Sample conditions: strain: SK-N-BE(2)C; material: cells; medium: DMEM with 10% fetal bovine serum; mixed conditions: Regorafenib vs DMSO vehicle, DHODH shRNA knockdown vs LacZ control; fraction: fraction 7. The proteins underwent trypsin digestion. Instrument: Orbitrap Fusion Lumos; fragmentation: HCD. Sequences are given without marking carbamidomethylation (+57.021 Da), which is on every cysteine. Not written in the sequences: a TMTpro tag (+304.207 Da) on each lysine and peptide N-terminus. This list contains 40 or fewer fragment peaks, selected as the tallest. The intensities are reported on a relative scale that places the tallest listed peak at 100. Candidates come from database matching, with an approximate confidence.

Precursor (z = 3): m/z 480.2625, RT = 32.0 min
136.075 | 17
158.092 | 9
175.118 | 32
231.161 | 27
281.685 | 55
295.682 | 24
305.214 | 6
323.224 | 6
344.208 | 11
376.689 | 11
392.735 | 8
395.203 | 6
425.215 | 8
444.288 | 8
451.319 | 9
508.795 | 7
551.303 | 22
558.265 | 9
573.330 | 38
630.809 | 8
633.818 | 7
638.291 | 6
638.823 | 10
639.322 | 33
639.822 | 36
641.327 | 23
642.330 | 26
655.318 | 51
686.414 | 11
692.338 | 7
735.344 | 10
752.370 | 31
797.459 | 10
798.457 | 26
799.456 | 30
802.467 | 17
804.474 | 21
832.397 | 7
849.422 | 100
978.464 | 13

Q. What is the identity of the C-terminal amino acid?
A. R = arginine.

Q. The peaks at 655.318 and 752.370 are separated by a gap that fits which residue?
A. Measured gap 97.052 versus residue mass 97.053: a match to proline (P).

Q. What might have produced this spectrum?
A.
* REPPPYGYR, 0.99

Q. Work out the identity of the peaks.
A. y7 849.422 | y5 655.318 | b2-NH3 573.330 | y1 175.118 | y6 752.370 | b1 2+ 231.161 | b2 2+ 295.682 | b7 2+ 551.303 | immonium Y 136.075 | y8 978.464 | y6 2+ 376.689 | b3 2+ 344.208 | y6-NH3 735.344 | y4 558.265 | y1-NH3 158.092 | b4 2+ 392.735 | y7 2+ 425.215 | y7-NH3 832.397 | cleaved tag 305.214 | y5-NH3 638.291 | y3 395.203

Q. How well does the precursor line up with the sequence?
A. The computed m/z is 480.2636; the error is therefore -2.3 ppm.

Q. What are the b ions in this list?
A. b1, b2, b3, b4 and b7.

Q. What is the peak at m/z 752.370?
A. Ion: y6. m/z: 752.370. Corresponds to the last 6 residues (PPYGYR), charge 1+.

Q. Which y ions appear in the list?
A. y1, y3, y4, y5, y6, y7 and y8.